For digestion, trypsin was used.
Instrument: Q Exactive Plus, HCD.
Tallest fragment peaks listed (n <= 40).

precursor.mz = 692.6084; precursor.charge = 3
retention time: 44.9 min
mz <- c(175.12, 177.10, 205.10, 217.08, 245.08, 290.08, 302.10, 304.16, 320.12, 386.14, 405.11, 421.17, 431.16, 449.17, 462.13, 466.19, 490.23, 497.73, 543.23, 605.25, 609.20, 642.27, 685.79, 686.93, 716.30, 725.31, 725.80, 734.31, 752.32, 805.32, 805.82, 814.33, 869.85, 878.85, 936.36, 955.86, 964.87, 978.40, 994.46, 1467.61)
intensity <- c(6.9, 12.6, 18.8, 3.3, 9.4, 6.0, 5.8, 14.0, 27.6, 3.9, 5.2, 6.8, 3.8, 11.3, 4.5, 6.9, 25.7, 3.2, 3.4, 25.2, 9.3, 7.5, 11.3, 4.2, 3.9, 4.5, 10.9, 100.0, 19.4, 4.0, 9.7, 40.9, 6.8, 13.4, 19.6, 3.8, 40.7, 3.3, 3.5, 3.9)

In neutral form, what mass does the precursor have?
Take the m/z, subtract 1.00728, multiply what remains by 3, and you get 2074.803 Da.

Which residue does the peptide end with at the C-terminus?
Arginine (R)

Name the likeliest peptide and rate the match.
1. FGDEC[+57.0215]PSC[+57.0215]ENKFN[+0.9840]GEER (99%)

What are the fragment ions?
175.12,y1
177.10,a2
205.10,b2
217.08,internal DE-CO
245.08,internal DE
290.08,internal EC[+57.0215]
302.10,internal GDE
304.16,y2
320.12,b3
405.11,internal DEC[+57.0215]
421.17,a4
431.16,b4-H2O
449.17,b4
462.13,internal GDEC[+57.0215]
490.23,y4
497.73,y8²⁺
605.25,y5
609.20,b5
642.27,y10²⁺
685.79,y11²⁺
686.93,precursor-NH3³⁺
716.30,internal PSC[+57.0215]ENK
725.31,y12-H2O²⁺
725.80,y12-NH3²⁺
734.31,y12²⁺
752.32,y6
805.32,y13-H2O²⁺
805.82,y13-NH3²⁺
814.33,y13²⁺
869.85,y14-H2O²⁺
878.85,y14²⁺
936.36,y15²⁺
955.86,y16-H2O²⁺
964.87,y16²⁺
994.46,y8
1467.61,y12